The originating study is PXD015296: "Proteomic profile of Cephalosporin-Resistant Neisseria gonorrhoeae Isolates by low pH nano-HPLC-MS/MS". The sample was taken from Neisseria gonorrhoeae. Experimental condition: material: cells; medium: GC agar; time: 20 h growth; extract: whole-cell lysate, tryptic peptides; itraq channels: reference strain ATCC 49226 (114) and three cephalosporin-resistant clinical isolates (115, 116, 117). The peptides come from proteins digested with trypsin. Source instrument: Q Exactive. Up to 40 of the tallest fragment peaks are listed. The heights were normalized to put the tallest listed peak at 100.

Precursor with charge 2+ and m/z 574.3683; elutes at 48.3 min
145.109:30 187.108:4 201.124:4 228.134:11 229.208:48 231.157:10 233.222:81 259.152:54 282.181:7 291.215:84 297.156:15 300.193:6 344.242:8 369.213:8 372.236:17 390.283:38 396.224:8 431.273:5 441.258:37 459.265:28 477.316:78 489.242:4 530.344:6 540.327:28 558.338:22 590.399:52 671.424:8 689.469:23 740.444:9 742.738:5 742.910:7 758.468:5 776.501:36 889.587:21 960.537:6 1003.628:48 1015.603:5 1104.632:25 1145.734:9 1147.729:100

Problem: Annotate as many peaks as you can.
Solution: 291.215 (y1), 390.283 (y2), 477.316 (y3), 590.399 (y4), 689.469 (y5), 776.501 (y6), 889.587 (y7), 259.152 (b1), 372.236 (b2), 459.265 (b3), 558.338 (b4), 671.424 (b5), 441.258 (b3-H2O), 540.327 (b4-H2O), 740.444 (b6-H2O), 231.157 (a1), 344.242 (a2), 431.273 (a3), 530.344 (a4), 1147.729 (precursor), 187.108 (internal SV), 201.124 (internal LS), 282.181 (internal LSV-H2O), 300.193 (internal LSV), 145.109 (tag ion)

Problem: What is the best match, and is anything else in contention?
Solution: (+144.10)-NLSVISVK(+144.10) - almost certain

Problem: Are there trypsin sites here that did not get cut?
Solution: There are none.

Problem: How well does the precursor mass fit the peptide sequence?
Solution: Theory gives m/z 574.3681; the error is then +0.4 ppm.

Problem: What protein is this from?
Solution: Transcriptional regulator (E8M63_06735, A0A1D3E9M0), residues 136 to 143.

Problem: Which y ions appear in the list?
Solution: y1, y2, y3, y4, y5, y6 and y7.